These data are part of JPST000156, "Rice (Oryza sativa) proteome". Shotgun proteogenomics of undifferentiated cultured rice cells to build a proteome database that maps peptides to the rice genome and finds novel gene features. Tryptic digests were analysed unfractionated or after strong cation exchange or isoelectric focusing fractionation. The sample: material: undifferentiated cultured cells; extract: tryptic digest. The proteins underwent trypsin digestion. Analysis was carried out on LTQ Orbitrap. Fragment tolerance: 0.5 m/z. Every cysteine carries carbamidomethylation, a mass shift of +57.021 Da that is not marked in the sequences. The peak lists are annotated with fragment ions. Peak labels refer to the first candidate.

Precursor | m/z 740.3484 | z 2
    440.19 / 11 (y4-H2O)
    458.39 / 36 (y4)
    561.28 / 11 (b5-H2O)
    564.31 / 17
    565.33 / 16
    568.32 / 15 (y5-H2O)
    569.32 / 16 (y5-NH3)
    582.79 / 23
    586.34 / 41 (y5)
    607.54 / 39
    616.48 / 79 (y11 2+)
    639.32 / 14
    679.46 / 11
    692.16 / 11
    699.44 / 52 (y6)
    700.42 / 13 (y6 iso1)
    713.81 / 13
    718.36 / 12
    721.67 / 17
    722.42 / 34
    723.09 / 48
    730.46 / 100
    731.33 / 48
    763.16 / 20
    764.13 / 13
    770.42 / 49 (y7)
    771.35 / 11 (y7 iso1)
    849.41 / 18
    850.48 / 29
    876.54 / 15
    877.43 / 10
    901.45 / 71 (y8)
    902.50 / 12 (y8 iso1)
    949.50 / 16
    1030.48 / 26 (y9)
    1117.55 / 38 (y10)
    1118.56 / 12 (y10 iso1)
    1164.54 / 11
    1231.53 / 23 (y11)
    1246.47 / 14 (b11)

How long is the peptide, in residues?
The peptide has 13 residues.

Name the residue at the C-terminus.
Residue: lysine (K).

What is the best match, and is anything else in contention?
TFNSEMALQSHSK
How sure: 99%
Lower-ranked matches: none

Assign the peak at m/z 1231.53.
m/z 1231.53 is identified as y11, representing the last 11 residues (NSEMALQSHSK), charge 1+.

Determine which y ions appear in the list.
y4, y5, y6, y7, y8, y9, y10 and y11.